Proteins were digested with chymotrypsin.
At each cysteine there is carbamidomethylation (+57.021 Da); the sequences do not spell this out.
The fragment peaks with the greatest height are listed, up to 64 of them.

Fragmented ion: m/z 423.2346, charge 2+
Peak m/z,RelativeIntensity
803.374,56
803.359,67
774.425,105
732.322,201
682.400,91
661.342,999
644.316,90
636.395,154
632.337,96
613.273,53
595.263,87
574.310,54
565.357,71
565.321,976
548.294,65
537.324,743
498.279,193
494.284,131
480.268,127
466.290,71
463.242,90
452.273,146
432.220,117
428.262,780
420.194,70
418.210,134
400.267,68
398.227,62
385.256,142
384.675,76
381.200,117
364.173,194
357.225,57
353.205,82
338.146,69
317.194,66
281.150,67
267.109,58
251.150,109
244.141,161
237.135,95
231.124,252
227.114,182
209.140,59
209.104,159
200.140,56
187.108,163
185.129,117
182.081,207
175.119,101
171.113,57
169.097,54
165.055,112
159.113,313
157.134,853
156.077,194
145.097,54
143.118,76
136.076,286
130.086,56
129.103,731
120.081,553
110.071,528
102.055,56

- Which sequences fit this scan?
  * AISRHVY [high]

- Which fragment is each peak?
  661.342 [y5], 565.321 [b5], 157.134 [a2], 428.262 [b4], 537.324 [a5], 110.071 [immonium H], 136.076 [immonium Y], 182.081 [y1], 244.141 [int SR], 418.210 [y3], 494.284 [int ISRH], 480.268 [int SRHV], 185.129 [b2], 381.200 [int SRH], 774.425 [y6], 237.135 [int HV], 644.316 [y5-NH3], 400.267 [a4], 281.150 [y2], 548.294 [b5-NH3], 209.140 [int HV-CO], 357.225 [int ISR], 574.310 [y4]

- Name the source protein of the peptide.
  Cytochrome b-c1 complex subunit 1, mitochondrial (ucr-1, P98080), residues 435 to 441.

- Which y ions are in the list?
  y1, y2, y3, y4, y5 and y6.